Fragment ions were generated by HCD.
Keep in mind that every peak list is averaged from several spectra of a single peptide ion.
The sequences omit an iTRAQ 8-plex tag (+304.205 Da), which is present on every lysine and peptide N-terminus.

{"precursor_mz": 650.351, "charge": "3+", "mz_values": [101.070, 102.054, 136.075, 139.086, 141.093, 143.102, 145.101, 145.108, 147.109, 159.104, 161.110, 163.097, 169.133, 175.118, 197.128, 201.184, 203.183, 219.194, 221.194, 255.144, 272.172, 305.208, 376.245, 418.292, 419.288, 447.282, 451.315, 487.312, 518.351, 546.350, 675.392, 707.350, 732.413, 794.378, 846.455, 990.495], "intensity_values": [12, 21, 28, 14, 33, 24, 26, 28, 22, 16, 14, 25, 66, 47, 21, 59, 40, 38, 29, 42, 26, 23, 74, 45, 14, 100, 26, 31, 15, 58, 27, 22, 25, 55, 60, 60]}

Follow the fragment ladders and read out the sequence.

The precursor appears at m/z 650.351 with charge 3+; its neutral mass is 1948.031 Da.

y ions: C-terminus first, starting mass water plus a proton (19.018):
y1 175.118: +156.100 = R
y2 272.172: +97.054 = P
y 707.350: +435.178 = a stretch of undetermined residues
y 794.378: +87.028 = S
y 990.495: +196.117 = a gap that could be P + V
Difference between MH+ and the last y ion: 958.54 = a stretch of undetermined residues

b series, read from the N-terminus, starting from a proton (1.007):
b1 376.245: +375.238 = A with the terminal +304.21
b2 447.282: +71.037 = A
b3 546.350: +99.068 = V
b4 675.392: +129.042 = E
b5 732.413: +57.021 = G
b6 846.455: +114.042 = N

b 846.455 plus y 990.495 differs from the neutral mass plus two protons by 113.10 = L/I

These singly charged ions give only part of the sequence: AAVEGNL[196.117 Da]S[435.178 Da]PR. Each L may be isoleucine.

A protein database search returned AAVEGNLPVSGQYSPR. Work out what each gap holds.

PV weighs 196.121, for the gap of 196.117.
GQYS weighs 435.175, for the gap of 435.178.
Its calculated mass is 1948.032 Da, and the precursor gives 1948.031.

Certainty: very high, 99%
Peak annotations: b2 (447.282), b1 (376.245), PV-CO internal (169.133), b6 (846.455), y9 (990.495), b3 (546.350), y7 (794.378), y1 (175.118), y2-NH3 (255.144), Y immonium (136.075), b4 (675.392), y2 (272.172), b5 (732.413), intact tag (305.208), y6 (707.350), PV internal (197.128), E immonium (102.054), a3 (518.351), a2 (419.288), Q immonium (101.070)